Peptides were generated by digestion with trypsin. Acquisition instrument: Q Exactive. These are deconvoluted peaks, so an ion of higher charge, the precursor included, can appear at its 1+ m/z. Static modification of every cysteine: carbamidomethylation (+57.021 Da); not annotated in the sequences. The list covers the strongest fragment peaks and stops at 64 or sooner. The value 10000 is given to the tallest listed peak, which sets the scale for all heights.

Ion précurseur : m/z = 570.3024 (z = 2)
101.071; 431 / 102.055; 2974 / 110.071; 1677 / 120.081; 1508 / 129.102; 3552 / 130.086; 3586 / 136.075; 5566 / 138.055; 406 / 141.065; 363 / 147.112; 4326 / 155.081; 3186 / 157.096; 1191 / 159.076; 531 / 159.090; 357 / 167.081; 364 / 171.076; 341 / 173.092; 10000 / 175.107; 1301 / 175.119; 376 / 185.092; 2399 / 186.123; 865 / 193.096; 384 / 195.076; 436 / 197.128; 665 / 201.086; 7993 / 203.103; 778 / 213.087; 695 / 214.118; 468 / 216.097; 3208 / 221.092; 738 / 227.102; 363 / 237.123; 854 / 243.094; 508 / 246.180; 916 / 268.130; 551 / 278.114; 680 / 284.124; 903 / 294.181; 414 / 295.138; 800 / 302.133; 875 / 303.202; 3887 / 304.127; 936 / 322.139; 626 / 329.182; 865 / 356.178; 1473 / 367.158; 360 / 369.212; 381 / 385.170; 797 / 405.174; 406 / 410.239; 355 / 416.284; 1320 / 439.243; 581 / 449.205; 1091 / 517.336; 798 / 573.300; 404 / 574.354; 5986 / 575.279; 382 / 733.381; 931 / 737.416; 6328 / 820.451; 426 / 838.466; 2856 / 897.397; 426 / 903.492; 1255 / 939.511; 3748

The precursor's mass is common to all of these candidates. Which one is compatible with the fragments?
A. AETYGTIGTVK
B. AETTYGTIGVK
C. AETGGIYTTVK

Final answer: B, AETTYGTIGVK. Matched fragment ions of the b and y series: 7 for A, 12 for B and 6 for C.

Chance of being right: 99%
Peaks accounted for:
102.055 → E immonium
129.102 → y1-H2O
130.086 → y1-NH3
136.075 → Y immonium
141.065 → int. GT-H2O
147.112 → y1
157.096 → int. GV
159.076 → int. GT
173.092 → a2
175.107 → int. TT-CO
185.092 → int. TT-H2O
193.096 → int. YG-CO
201.086 → b2
203.103 → int. TT
221.092 → int. YG
246.180 → y2
284.124 → b3-H2O
302.133 → b3
303.202 → y3
304.127 → int. TYG-H2O
322.139 → int. TYG
329.182 → int. GTIG
369.212 → y7++
385.170 → b4-H2O
416.284 → y4
517.336 → y5
574.354 → y6
737.416 → y7
820.451 → y8-H2O
838.466 → y8
939.511 → y9